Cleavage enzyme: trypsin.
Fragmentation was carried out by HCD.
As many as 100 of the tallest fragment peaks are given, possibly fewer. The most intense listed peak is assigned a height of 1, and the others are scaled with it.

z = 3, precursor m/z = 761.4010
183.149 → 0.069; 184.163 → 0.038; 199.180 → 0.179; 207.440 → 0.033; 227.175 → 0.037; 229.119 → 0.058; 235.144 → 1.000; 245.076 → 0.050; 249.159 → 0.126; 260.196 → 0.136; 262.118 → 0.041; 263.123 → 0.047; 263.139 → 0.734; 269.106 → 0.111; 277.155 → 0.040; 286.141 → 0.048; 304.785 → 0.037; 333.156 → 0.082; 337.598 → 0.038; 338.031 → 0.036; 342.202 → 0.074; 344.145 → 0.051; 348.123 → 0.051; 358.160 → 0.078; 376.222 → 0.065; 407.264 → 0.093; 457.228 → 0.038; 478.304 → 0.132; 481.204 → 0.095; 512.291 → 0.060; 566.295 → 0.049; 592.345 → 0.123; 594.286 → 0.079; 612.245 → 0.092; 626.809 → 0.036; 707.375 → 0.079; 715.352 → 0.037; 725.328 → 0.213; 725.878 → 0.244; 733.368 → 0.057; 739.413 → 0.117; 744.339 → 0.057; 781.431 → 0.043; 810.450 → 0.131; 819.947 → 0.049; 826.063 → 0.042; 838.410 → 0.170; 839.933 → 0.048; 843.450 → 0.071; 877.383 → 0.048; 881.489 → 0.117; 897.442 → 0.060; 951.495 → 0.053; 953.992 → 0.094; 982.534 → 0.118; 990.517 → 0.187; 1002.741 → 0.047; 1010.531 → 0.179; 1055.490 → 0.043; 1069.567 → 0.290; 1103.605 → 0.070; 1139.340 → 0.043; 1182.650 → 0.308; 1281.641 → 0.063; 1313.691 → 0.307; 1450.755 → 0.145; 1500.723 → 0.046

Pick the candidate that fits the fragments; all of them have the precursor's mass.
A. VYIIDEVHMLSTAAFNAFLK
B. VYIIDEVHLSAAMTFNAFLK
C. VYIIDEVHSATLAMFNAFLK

The answer is A.

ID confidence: 99%
Peak labels: a2 at 235.144 | b2 at 263.139 | y11 at 1182.650 | y12 at 1313.691 | y10 at 1069.567 | y13^2 at 725.878 | y18^2 at 1010.531 | internal II-CO at 199.180 | y13 at 1450.755 | y2 at 260.196 | y4 at 478.304 | y7 at 810.450 | internal YI-CO at 249.159 | y5 at 592.345 | y9 at 982.534 | y6 at 739.413 | y8 at 881.489 | internal HM at 269.106 | internal DEVH at 481.204 | y17^2 at 953.992 | y3 at 407.264 | internal AFN at 333.156 | internal IDE at 358.160 | internal IID at 342.202 | b3 at 376.222 | y16^2 at 897.442 | internal ID at 229.119 | b8-H2O at 951.495 | internal DEV at 344.145 | internal DE at 245.076 | y15^2 at 839.933 | internal FN at 262.118 | internal YI at 277.155 | internal IDEV at 457.228 | internal II at 227.175